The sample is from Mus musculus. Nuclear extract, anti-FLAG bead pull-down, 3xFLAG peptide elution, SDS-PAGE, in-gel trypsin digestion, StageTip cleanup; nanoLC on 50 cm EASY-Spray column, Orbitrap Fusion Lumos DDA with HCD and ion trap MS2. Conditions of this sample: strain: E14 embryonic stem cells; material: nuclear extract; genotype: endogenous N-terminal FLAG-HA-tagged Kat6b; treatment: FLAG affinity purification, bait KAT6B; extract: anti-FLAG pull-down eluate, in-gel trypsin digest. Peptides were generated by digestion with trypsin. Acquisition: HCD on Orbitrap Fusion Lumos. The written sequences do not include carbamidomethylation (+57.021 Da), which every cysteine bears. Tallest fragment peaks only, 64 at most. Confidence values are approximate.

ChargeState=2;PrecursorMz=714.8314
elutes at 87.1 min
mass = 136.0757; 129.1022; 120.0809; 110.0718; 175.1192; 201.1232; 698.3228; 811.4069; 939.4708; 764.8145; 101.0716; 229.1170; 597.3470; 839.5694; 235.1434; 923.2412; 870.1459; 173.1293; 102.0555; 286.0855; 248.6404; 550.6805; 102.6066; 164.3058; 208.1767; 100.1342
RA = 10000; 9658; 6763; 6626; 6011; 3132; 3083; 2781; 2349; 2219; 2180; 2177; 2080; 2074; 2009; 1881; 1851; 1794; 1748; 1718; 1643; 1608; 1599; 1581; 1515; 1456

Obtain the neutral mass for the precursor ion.
Result 1427.648 Da; calc: (m/z − 1.00728) × 2.

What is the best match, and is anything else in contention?
DLM[Oxidation]NQLCTYVR
P(correct): 0.99

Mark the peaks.
101.0716 is immonium Q; 136.0757 is immonium Y; 175.1192 is y1; 201.1232 is a2; 229.1170 is b2; 698.3228 is y5; 811.4069 is y6; 939.4708 is y7

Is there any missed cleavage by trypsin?
No, none.

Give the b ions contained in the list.
b2.

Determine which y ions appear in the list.
y1, y5, y6 and y7.

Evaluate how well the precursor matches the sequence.
Using the theoretical m/z of 714.8341, one obtains an error of -3.8 ppm.